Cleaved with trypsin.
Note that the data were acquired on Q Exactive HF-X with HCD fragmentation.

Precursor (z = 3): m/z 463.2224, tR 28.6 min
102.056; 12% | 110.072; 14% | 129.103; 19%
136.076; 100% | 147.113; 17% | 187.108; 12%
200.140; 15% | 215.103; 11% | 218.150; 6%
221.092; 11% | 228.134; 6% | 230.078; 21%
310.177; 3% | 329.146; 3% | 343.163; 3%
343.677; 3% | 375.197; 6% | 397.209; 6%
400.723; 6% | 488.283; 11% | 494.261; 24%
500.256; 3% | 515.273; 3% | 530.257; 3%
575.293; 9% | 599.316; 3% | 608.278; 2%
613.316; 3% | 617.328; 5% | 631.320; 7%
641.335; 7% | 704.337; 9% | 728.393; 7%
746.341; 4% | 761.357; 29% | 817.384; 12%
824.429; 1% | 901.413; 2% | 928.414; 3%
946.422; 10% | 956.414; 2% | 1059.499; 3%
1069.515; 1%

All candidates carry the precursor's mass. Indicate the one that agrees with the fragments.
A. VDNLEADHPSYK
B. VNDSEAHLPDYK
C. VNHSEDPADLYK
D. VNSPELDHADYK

A: VDNLEADHPSYK. A count of matched b and y ions gives 11 for A, 5 for B, 2 for C and 2 for D.

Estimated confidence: near certain
Ion assignments:
Y immonium 136.076
y4 494.261
int. DN 230.078
y1-H2O 129.103
y1 147.113
int. NL-CO 200.140
H immonium 110.072
a2 187.108
E immonium 102.056
y7 817.384
b2 215.103
y8 946.422
y5 631.320
y3 397.209
int. NL 228.134
y6 746.341
y5-H2O 613.316
y2 310.177
y8-H2O 928.414
int. DNL 343.163
y9^2 530.257
b3 329.146